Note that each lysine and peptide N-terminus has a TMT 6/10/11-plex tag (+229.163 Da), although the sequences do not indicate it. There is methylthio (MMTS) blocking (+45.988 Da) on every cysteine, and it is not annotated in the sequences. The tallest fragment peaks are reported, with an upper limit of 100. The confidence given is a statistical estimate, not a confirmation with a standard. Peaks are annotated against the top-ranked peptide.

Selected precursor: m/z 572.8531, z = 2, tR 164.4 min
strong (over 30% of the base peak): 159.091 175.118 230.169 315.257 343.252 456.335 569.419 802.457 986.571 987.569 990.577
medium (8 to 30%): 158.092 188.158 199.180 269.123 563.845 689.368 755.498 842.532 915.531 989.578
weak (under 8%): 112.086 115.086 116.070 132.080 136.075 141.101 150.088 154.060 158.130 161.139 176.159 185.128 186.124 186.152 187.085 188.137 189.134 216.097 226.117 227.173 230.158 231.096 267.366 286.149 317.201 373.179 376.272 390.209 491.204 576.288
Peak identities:
  175.118 y1
  390.209 y3
  576.288 y4
  689.368 y5
  802.457 y6
  343.252 b1
  456.335 b2
  569.419 b3
  755.498 b4
  842.532 b5
  158.092 y1-NH3
  286.149 y2-NH3
  373.179 y3-NH3
  315.257 a1
  563.845 prec-H2O^2+
  199.180 int(LL-CO)
  216.097 int(SQ)
  227.173 int(LL)
  112.086 immonium R-NH3
  159.091 immonium W
  230.169 whole tag
Ranked matches: {"LLLWSQR": 0.99}
Mass error: -4.4 ppm; Bonds covered: 6 of 6

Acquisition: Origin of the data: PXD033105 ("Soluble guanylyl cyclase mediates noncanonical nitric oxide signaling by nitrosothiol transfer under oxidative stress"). Organisms in this study: Mus musculus and Rattus norvegicus. Digest: trypsin. Acquisition instrument: Q Exactive HF.